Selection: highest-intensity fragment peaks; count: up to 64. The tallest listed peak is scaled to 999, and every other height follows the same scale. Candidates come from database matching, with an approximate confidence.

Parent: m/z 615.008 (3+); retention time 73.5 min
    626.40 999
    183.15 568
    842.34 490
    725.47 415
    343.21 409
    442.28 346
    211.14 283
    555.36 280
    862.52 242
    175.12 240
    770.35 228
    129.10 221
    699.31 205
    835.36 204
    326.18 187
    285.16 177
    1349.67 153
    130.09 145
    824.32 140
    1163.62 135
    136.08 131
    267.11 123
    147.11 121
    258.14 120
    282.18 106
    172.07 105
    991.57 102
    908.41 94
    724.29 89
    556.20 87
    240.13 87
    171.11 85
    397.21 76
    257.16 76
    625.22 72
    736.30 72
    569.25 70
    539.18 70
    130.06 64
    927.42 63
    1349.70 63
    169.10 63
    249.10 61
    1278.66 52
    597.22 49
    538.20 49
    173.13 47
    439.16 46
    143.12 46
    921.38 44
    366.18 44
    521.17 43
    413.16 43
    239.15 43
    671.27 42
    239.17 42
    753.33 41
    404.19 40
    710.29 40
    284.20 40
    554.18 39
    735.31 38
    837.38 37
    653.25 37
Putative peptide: LGIPLADGDEHVAIVPAR
How sure: 99%
Bonds covered: 12 of 17; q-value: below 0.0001; Protein match: Precorrin-2 C(20)-methyltransferase (cobI, A0A0B6ALY4); Location: 141-158; Organism: Priestia megaterium
Labelled peaks: a2 at 143.12, internal PA at 169.10, b2 at 171.11, y1 at 175.12, internal IP-CO at 183.15, internal IP at 211.14, internal EH-H2O at 249.10, internal EH at 267.11, b3 at 284.20, y3-NH3 at 326.18, y3 at 343.21, internal EHV at 366.18, internal PLAD at 397.21, internal GDEH at 439.16, y4 at 442.28, y5 at 555.36, internal PLADGD at 569.25, y6 at 626.40, y7 at 725.47, y8 at 862.52, y9 at 991.57, y11 at 1163.62, y13 at 1349.67

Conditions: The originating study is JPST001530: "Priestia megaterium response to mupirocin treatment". Organism: Priestia megaterium NBRC 15308 = ATCC 14581. Sample conditions: strain: NBRC 15308 (ATCC 14581). Enzyme used for proteolysis: trypsin. Instrument of acquisition: Q Exactive.